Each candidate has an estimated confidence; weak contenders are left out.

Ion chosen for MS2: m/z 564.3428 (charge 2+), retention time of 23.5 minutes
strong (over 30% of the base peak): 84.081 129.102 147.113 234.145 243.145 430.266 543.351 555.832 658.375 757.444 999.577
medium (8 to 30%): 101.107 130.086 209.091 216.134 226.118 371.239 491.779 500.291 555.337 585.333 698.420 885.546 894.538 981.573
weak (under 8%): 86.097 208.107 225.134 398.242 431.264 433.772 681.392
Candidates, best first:
- KNKVDLPVSK, firm
Calculated monoisotopic mass: 1126.6710 Da; Precursor mass error: +0.0 ppm; Bond coverage: 9 of 9; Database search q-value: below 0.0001; Observed mass: 1126.671 Da; Stretches of unproven order: none
What each peak is:
ion	m/z
y1	147.113
y2	234.145
y4	430.266
y5	543.351
y6	658.375
y7	757.444
y8	885.546
y9	999.577
y9²⁺	500.291
b2	243.145
b3	371.239
b5	585.333
b6	698.420
b7²⁺	398.242
b8	894.538
b9	981.573
y1-H2O	129.102
y1-NH3	130.086
y2-H2O	216.134
y9-NH3²⁺	491.779
b2-H2O	225.134
b2-NH3	226.118
b6-NH3	681.392
a1	101.107
prec-H2O²⁺	555.337
prec-NH3²⁺	555.832
imm. K-NH3	84.081
imm. L/I	86.097

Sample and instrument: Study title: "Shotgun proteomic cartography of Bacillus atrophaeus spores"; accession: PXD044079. The sample material stems from Bacillus atrophaeus ATCC 9372. Recorded for this sample: strain: ATCC 9372; material: spores; extract: SDS-PAGE single band, trypsin digest. enzyme=trypsin. What were the spectra measured on? Q Exactive HF.